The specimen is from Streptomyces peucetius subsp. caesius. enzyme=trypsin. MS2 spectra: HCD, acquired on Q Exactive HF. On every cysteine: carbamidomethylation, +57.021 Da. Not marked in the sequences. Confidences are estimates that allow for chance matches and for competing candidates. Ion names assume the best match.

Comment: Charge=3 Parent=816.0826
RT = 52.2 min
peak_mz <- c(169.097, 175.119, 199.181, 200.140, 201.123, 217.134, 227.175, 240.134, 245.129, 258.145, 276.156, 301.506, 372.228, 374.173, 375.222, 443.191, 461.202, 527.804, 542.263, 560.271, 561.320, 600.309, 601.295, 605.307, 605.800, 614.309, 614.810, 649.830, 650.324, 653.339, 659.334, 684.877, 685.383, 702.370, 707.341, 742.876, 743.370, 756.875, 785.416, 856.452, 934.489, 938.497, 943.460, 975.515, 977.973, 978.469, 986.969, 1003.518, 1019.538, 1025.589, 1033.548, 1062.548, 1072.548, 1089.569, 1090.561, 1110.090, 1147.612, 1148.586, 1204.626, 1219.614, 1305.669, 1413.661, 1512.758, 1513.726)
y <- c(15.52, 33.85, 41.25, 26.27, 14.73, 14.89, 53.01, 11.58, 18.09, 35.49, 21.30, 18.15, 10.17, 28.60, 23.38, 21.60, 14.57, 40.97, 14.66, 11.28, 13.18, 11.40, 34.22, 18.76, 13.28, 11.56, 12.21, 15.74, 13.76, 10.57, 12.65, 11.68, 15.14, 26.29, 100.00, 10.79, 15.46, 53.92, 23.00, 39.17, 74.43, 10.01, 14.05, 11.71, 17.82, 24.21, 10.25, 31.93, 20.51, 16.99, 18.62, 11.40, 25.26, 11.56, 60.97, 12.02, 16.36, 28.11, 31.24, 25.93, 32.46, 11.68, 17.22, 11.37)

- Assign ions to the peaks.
  276.156 y2; 375.222 y3; 561.320 y5; 934.489 y8; 1033.548 y9; 1148.586 y10; 1219.614 y11; 601.295 b5; 785.416 b7; 856.452 b8; 1003.518 b9; 1090.561 b10; 614.309 b11 2+; 649.830 b12 2+; 1413.661 b13; 707.341 b13 2+; 1512.758 b14; 756.875 b14 2+; 943.460 b17 2+; 986.969 b18 2+; 258.145 y2-H2O; 1072.548 b10-H2O; 605.307 b11-H2O 2+; 605.800 b11-NH3 2+; 977.973 b18-H2O 2+; 978.469 b18-NH3 2+; 217.134 PF-CO internal; 245.129 PF internal; 374.173 PFE internal; 461.202 PFES internal; 560.271 PFESV internal; 614.810 b11 2+ 13C

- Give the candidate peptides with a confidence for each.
  VRETDLAAFSHADVPFESVVEK
Confidence: secure

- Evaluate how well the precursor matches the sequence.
  The error is +3.4 ppm relative to the theoretical m/z of 816.0798.

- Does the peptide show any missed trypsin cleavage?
  The count is 1, after R2.

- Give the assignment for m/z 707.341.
  The signal at m/z 707.341 corresponds to b13 2+, namely the first 13 residues (VRETDLAAFSHAD), charge 2+.

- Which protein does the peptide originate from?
  Amino acid adenylation domain-containing protein (OGH68_30815, A0ABY6IFC3), residues 3565 to 3586.